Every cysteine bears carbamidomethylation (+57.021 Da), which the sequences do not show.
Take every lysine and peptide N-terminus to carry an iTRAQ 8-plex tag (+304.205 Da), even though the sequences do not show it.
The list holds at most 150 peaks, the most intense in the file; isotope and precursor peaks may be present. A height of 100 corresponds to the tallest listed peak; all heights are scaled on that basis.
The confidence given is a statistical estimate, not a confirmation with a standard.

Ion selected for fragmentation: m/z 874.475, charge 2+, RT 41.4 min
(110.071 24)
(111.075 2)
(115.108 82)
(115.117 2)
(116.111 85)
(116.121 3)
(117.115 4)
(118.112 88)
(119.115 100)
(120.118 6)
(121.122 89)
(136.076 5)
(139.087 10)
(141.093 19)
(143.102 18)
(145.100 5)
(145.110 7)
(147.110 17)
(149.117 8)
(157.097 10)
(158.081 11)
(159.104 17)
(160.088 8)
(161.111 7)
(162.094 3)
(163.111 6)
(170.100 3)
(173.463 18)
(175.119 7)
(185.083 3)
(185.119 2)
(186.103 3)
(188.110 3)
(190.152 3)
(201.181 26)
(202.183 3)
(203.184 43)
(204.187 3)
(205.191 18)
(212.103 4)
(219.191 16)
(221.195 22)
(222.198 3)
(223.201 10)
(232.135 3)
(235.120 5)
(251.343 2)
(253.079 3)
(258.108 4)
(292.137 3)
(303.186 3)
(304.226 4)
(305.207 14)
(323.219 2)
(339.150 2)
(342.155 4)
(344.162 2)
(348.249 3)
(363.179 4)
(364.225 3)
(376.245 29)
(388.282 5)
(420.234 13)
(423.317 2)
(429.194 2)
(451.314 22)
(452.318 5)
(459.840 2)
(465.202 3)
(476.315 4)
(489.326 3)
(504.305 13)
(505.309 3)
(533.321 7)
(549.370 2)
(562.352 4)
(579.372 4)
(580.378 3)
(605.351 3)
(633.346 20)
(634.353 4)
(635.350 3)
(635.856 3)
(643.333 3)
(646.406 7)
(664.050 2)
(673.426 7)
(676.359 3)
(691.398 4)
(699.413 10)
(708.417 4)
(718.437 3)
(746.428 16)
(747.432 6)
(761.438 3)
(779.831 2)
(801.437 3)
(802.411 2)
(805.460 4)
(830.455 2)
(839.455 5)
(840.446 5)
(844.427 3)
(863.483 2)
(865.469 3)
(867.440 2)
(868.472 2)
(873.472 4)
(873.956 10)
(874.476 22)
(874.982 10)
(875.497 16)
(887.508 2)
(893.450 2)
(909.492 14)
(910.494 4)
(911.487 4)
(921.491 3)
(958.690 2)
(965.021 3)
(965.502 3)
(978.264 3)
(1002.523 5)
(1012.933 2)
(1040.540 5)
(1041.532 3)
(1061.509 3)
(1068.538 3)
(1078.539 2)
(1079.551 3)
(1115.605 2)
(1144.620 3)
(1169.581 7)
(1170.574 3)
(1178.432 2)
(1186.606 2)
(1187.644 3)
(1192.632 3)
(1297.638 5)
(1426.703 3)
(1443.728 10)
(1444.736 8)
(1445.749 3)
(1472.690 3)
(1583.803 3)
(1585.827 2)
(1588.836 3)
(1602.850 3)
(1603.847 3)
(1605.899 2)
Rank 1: AQELYMEQK
Reliability: 99%
Close rivals: none
Elemental formula: C63[13C]14H126N18[15N]2O23S
Theoretical neutral mass: 1746.9436 Da
Intensity explained: 52%
Cleavages seen: 8 of 8
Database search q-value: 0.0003
Order taken from the database: none
Assignments: 119.115 -> tag reporter | 121.122 -> tag reporter | 118.112 -> tag reporter | 116.111 -> tag reporter | 115.108 -> tag reporter | 376.245 -> b1 | 451.314 -> y1 | 874.476 -> p^2 | 633.346 -> b3 | 746.428 -> b4 | 909.492 -> b5 | 420.234 -> y4^2 | 504.305 -> b2 | 874.982 -> p^2 13C | 1169.581 -> b7 | 120.118 -> tag reporter | 747.432 -> b4 13C | 839.455 -> y4 | 452.318 -> y1 13C | 1297.638 -> b8 | 1040.540 -> b6 | 1002.523 -> y5 | 136.076 -> imm. Y | 708.417 -> y3 | 579.372 -> y2 | 476.315 -> a2 | 634.353 -> b3 13C | 691.398 -> y3-NH3 | 562.352 -> y2-NH3 | 117.115 -> tag reporter | 910.494 -> b5 13C | 865.469 -> p-H2O^2 | 348.249 -> a1 | 605.351 -> a3 | 580.378 -> y2 13C | 718.437 -> a4 | 116.121 -> tag reporter | 505.309 -> b2 13C | 1115.605 -> y6 | 115.117 -> tag reporter

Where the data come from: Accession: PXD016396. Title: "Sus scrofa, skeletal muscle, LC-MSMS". Organism of origin: Sus scrofa domesticus. Conditions of this sample: run type: fraction series; strain: Duroc x Landrace x Large White crossbred; material: longissimus dorsi skeletal muscle; multiplexed diets: control (1.31% lysine), lysine deficiency (0.83% lysine), lysine rescue, pooled reference; fraction: 8. Protein cleavage by trypsin. Note that the data were acquired on Orbitrap Fusion with HCD fragmentation.